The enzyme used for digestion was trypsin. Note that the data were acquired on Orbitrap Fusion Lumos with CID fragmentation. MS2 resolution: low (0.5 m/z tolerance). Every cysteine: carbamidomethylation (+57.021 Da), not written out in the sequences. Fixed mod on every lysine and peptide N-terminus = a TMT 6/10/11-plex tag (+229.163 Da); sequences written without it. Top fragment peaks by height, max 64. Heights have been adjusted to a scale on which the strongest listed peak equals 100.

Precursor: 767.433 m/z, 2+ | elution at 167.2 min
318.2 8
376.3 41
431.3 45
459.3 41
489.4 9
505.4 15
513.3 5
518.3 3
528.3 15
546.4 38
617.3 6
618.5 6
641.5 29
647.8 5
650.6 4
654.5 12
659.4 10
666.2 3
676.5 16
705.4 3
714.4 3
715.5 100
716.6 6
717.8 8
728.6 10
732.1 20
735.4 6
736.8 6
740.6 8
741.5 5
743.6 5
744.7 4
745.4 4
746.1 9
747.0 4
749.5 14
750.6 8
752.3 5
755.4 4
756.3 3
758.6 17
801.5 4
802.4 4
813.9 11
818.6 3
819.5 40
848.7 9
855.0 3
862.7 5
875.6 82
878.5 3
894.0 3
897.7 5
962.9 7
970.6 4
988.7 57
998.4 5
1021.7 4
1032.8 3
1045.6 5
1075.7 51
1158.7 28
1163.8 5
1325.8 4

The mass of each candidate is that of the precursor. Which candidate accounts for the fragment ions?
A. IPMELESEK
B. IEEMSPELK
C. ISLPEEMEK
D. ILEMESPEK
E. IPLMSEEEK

IEEMSPELK, choice B. The b and y ions that match come to 4 for A, 9 for B, 4 for C, 5 for D and 3 for E.

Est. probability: 0.90
Matched peaks: 376.3 -> y1; 489.4 -> y2; 618.5 -> y3; 715.5 -> y4; 819.5 -> b5; 1158.7 -> b8; 714.4 -> b4-H2O; 801.5 -> b5-H2O; 758.6 -> precursor-H2O²⁺; 716.6 -> y4 13C